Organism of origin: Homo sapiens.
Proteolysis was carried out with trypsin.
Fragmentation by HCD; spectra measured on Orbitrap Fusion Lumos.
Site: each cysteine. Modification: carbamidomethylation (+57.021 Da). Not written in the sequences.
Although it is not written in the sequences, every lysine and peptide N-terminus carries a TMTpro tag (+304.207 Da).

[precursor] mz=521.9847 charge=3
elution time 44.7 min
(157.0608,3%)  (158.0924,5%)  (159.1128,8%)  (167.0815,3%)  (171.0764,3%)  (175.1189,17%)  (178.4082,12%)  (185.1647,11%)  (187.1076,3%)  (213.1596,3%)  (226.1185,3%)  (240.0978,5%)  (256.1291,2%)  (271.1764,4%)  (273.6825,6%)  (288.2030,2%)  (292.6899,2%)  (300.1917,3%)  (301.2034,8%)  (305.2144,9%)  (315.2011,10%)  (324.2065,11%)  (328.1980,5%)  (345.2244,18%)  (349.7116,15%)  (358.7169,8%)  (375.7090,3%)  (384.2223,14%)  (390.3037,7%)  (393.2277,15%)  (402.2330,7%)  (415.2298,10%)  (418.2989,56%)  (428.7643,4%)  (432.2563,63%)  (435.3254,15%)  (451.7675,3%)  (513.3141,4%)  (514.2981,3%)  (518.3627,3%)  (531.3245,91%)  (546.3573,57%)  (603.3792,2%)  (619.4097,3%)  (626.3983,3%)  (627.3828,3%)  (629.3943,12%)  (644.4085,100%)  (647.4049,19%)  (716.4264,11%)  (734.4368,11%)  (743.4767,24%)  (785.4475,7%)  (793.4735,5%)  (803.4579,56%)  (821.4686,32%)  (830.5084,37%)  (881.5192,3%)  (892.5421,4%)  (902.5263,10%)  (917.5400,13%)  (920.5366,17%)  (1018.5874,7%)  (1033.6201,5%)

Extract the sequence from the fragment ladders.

A neutral mass of 1562.932 Da follows from the precursor at m/z 521.9847 with charge 3+.

The y ions, taken from the C-terminus, build up from water plus a proton (19.018):
y1 175.1189: +156.1011 = R
y2 288.2030: +113.0841 = L/I
y3 345.2244: +57.0214 = G
y4 432.2563: +87.0319 = S
y5 531.3245: +99.0682 = V
y6 644.4085: +113.0840 = L/I
y7 743.4767: +99.0682 = V
y8 830.5084: +87.0317 = S
y9 917.5400: +87.0316 = S
y10 1018.5874: +101.0474 = T
Remainder from the last y ion to MH+: 545.35 = a mass that would fit L/I + Q, after taking off the terminal +304.21

Beginning at a proton (1.007), read the b ions from the N-terminus:
b1 418.2989: +417.2916 = L/I with the terminal +304.21
b2 546.3573: +128.0584 = Q
b3 647.4049: +101.0476 = T
b4 734.4368: +87.0319 = S
b5 821.4686: +87.0318 = S
b6 920.5366: +99.0680 = V
b7 1033.6201: +113.0835 = L/I

The matching peptide is LQTSSVLVSGLR; 1562.932 Da is its calculated mass. The mass differences alone cannot distinguish L from I.

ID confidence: 99%
Explained peaks:
- 175.1189: y1+
- 288.2030: y2+
- 345.2244: y3+
- 432.2563: y4+
- 531.3245: y5+
- 644.4085: y6+
- 743.4767: y7+
- 830.5084: y8+
- 917.5400: y9+
- 1018.5874: y10+
- 418.2989: b1+
- 546.3573: b2+
- 647.4049: b3+
- 734.4368: b4+
- 821.4686: b5+
- 920.5366: b6+
- 1033.6201: b7+
- 158.0924: y1-NH3+
- 271.1764: y2-NH3+
- 328.1980: y3-NH3+
- 415.2298: y4-NH3+
- 513.3141: y5-H2O+
- 514.2981: y5-NH3+
- 626.3983: y6-H2O+
- 627.3828: y6-NH3+
- 629.3943: b3-H2O+
- 716.4264: b4-H2O+
- 803.4579: b5-H2O+
- 902.5263: b6-H2O+
- 390.3037: a1+
- 518.3627: a2+
- 619.4097: a3+
- 793.4735: a5+
- 892.5421: a6+
- 159.1128: internal SV-CO
- 185.1647: internal VL-CO
- 187.1076: internal SV
- 213.1596: internal VL
- 300.1917: internal SVL
- 305.2144: tag ion